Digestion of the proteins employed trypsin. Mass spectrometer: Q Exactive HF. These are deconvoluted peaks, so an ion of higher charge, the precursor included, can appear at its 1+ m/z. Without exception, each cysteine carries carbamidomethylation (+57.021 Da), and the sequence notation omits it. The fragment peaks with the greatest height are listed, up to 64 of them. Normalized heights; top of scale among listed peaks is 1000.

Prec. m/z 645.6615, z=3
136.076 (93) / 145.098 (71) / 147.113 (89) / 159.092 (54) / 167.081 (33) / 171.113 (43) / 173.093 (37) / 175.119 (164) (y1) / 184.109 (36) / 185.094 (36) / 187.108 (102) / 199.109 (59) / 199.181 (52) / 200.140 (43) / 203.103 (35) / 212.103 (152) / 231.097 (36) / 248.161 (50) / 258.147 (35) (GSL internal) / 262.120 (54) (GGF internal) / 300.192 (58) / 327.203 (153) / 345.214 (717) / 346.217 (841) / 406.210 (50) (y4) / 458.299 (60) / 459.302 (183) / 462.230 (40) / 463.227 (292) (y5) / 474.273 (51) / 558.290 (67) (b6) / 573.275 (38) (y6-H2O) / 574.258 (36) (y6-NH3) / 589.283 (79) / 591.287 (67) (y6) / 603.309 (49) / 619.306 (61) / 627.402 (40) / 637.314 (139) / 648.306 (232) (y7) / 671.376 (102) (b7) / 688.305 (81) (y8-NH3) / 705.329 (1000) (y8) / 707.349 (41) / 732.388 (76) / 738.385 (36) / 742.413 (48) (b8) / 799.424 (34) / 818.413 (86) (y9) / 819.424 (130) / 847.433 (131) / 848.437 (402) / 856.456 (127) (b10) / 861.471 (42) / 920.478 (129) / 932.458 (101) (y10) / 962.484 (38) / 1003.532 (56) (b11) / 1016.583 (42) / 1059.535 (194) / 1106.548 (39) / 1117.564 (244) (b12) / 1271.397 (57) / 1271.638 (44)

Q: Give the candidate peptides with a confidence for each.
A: KDGSLGLAGGFNIGGQGGSSR
Probability correct: 99%